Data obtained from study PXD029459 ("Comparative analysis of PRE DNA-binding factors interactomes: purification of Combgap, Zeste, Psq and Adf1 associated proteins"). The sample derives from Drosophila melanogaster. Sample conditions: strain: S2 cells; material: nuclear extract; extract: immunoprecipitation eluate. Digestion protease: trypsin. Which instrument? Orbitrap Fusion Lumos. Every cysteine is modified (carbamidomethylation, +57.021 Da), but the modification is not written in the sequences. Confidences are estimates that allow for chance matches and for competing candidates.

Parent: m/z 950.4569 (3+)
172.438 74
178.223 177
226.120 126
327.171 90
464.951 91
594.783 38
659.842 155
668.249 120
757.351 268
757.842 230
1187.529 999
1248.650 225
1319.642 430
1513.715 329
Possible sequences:
1. QPPQHPQGPGIQAPQTPQQQQFM[Oxidation]QH [55%]
Precursor neutral mass: 2848.349 Da
Annotated peaks:
226.120 b2
659.842 b13-H2O²⁺
757.351 y12²⁺
1187.529 y9
1319.642 b13-NH3
1513.715 y12